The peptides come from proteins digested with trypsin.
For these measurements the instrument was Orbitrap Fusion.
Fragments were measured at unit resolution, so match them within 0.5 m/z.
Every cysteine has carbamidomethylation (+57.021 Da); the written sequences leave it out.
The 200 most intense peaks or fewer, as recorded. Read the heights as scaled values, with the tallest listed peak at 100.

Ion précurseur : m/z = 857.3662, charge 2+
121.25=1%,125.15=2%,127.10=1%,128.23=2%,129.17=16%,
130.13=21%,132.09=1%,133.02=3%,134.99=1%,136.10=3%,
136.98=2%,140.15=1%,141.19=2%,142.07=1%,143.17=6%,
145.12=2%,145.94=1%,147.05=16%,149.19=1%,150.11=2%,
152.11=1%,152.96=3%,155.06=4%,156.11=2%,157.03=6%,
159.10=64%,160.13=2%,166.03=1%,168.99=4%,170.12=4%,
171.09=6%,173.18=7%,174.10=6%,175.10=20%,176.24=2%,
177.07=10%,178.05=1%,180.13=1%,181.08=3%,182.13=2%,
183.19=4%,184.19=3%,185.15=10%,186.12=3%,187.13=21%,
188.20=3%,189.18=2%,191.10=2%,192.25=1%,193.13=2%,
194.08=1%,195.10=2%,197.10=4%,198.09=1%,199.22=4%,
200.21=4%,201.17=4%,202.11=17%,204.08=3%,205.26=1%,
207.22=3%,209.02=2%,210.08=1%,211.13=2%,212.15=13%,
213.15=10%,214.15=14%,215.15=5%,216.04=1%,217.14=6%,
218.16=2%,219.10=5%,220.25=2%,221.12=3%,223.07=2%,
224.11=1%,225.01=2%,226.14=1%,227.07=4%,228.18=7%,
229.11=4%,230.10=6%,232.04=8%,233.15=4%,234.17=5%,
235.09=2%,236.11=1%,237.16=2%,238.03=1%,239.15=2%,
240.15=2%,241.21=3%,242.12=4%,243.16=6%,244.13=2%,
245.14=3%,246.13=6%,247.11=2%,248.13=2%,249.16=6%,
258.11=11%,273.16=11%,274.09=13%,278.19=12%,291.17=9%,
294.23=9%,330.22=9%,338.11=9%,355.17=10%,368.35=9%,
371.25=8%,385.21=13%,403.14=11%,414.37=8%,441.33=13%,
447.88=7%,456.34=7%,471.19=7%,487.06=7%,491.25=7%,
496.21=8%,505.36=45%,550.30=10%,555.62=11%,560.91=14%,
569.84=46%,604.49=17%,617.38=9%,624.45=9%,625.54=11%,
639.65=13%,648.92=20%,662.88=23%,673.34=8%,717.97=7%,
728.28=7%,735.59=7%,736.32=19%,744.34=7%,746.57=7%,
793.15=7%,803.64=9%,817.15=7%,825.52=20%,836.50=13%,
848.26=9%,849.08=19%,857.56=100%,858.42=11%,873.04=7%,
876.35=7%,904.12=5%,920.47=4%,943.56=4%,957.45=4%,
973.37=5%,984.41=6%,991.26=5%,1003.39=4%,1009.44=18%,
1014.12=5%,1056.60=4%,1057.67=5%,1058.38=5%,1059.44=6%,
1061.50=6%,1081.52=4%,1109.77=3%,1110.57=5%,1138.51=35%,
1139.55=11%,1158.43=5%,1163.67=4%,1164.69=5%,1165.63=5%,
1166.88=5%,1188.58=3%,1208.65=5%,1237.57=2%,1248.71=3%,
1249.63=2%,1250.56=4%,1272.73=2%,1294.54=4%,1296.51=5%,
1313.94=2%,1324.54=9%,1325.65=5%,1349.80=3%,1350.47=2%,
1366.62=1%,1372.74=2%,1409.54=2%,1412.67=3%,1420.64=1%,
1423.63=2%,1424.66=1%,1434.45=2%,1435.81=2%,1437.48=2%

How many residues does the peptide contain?
15 residues long.

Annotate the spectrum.
| m/z | ion |
|---|---|
| 177.07 | y2 |
| 291.17 | y3 |
| 1164.69 | y11 |
| 403.14 | b3 |
| 550.30 | b4 |
| 736.32 | b6 |
| 1009.44 | b9 |
| 505.36 | b9(2+) |
| 1138.51 | b10 |
| 569.84 | b10(2+) |
| 1324.54 | b11 |
| 662.88 | b11(2+) |
| 1423.63 | b12 |
| 273.16 | y3-H2O |
| 274.09 | y3-NH3 |
| 1294.54 | y12-NH3 |
| 248.13 | b2-H2O |
| 249.16 | b2-NH3 |
| 385.21 | b3-H2O |
| 876.35 | b8-H2O |
| 848.26 | parent-H2O(2+) |
| 159.10 | Imm-W |
| 1139.55 | b10 13C |
| 1165.63 | y11 13C |
| 1325.65 | b11 13C |
| 1424.66 | b12 13C |

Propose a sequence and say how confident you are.
1. HQHFADGTDEWVNSA, probability 99%

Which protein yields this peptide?
Molybdopterin converting factor, subunit 2 (moaE, A0R446), residues 128 to 142.